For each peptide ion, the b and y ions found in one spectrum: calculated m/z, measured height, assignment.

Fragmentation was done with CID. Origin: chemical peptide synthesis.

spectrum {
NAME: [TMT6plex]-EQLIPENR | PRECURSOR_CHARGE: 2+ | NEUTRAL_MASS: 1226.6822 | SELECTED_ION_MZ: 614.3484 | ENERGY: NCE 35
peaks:
175.119 1 = y1
289.162 42 = y2
359.213 14 = b1
487.271 18 = b2
515.257 35 = y4
628.341 10 = y5
713.440 100 = b4
741.425 12 = y6
810.492 2 = b5
869.484 19 = y7
939.535 63 = b6
1053.578 8 = b7
}

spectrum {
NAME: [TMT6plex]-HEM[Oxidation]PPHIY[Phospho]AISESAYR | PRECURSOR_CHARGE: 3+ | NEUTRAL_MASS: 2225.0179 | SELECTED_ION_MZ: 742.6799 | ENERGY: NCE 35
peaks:
248.629 11 = y4 2+
248.639 2 = b2 2+
313.151 6 = y5 2+
322.157 6 = b3 2+
338.182 5 = y2
367.229 12 = b1
370.684 3 = b4 2+
409.219 5 = y3
413.209 2 = y7 2+
419.210 3 = b5 2+
448.727 3 = y8 2+
487.739 46 = b6 2+
496.251 66 = y4
544.281 12 = b7 2+
570.242 4 = y9 2+
625.294 23 = y5
626.784 25 = y10 2+
643.307 48 = b3
665.796 29 = b8 2+
695.314 33 = y11 2+
701.315 41 = b9 2+
712.326 76 = y6
743.840 1 = y12 2+
757.857 12 = b10 2+
792.366 100 = y13 2+
801.373 6 = b11 2+
825.410 24 = y7
837.413 3 = b5
865.894 13 = b12 2+
896.447 28 = y8
909.410 5 = b13 2+
930.405 5 = y15 2+
944.929 9 = b14 2+
974.472 17 = b6
1026.460 20 = b15 2+
1087.556 3 = b7
1139.477 42 = y9
1252.561 25 = y10
1330.585 4 = b8
1389.620 4 = y11
1486.673 2 = y12
1583.725 2 = y13
}

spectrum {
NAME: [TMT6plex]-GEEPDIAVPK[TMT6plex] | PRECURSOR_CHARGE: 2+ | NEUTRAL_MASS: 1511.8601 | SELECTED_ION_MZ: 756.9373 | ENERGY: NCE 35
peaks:
287.192 2 = b1
376.276 8 = y1
416.234 12 = b2
473.328 100 = y2
545.277 34 = b3
572.397 9 = y3
613.845 1 = y9 2+
642.330 3 = b4
643.434 7 = y4
870.441 8 = b6
871.545 2 = y6
941.478 23 = b7
968.598 19 = y7
1040.546 52 = b8
1097.640 3 = y8
}

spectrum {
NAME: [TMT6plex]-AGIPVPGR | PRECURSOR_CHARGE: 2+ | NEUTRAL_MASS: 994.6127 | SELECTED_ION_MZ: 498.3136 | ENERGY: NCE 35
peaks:
175.119 16 = y1
232.140 1 = y2
301.207 18 = b1
329.193 25 = y3
358.229 26 = b2
428.262 2 = y4
471.313 100 = b3
525.314 98 = y5
568.366 7 = b4
638.398 8 = y6
667.434 98 = b5
695.420 35 = y7
821.508 21 = b7
}

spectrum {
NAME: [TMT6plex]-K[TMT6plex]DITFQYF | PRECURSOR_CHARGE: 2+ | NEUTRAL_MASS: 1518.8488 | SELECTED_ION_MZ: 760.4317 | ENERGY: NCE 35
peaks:
329.150 3 = y2
458.797 10 = b4 2+
532.331 14 = b5 2+
587.428 7 = b1
596.361 100 = b6 2+
677.892 54 = b7 2+
702.455 16 = b2
705.324 1 = y5
815.539 5 = b3
818.408 1 = y6
916.587 7 = b4
1063.655 10 = b5
1191.714 9 = b6
}

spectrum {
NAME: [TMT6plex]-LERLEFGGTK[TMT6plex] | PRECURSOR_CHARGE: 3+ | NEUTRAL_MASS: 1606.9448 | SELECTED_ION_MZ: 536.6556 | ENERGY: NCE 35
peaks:
314.703 22 = b3 2+
343.254 8 = b1
369.721 3 = y5 2+
371.245 10 = b4 2+
376.276 32 = y1
435.766 100 = b5 2+
472.297 21 = b2
477.323 17 = y2
490.784 5 = y7 2+
509.300 16 = b6 2+
566.322 5 = b8 2+
568.835 33 = y8 2+
591.366 67 = y4
616.845 10 = b9 2+
628.398 2 = b3
633.356 13 = y9 2+
738.435 63 = y5
741.482 8 = b4
867.477 5 = y6
870.525 5 = b5
980.561 10 = y7
}

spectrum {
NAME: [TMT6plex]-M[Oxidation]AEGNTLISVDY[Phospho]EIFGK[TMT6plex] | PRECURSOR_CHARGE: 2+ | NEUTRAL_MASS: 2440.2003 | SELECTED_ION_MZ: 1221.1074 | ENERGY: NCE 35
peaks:
376.276 8 = y1
377.206 3 = b1
433.297 6 = y2
448.243 1 = b2
577.285 3 = b3
580.366 9 = y3
634.307 2 = b4
640.312 2 = y8 2+
683.828 3 = y9 2+
693.450 6 = y4
740.370 1 = y10 2+
748.350 4 = b5
796.912 4 = y11 2+
822.492 5 = y5
847.436 2 = y12 2+
849.397 6 = b6
904.458 3 = y13 2+
932.968 3 = y14 2+
962.481 16 = b7
997.490 4 = y15 2+
1033.008 30 = y16 2+
1065.522 23 = y6
1075.566 23 = b8
1162.598 30 = b9
1180.549 100 = y7
1261.666 5 = b10
1279.617 10 = y8
1366.649 32 = y9
1376.693 10 = b11
1479.733 10 = y10
1592.817 7 = y11
1619.723 1 = b12
1693.865 3 = y12
1748.765 3 = b13
1807.908 4 = y13
1861.849 2 = b14
1864.930 7 = y14
1993.972 1 = y15
}

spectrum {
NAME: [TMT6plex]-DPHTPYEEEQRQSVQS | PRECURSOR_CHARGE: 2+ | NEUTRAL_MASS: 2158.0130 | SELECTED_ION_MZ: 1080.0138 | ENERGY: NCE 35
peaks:
345.197 53 = b1
442.250 1 = b2
579.309 11 = b3
680.357 11 = b4
704.369 4 = y6
728.333 1 = b10 2+
777.409 2 = b5
790.863 5 = y13 2+
806.384 6 = b11 2+
832.427 25 = y7
859.392 2 = y14 2+
870.413 6 = b12 2+
907.919 81 = y15 2+
913.929 8 = b13 2+
940.473 4 = b6
961.470 11 = y8
963.463 19 = b14 2+
1027.492 43 = b15 2+
1069.515 3 = b7
1090.512 11 = y9
1198.558 7 = b8
1219.555 6 = y10
1327.600 11 = b9
1382.618 4 = y11
1455.659 2 = b10
1479.671 88 = y12
1580.719 19 = y13
1717.778 2 = y14
1814.830 100 = y15
}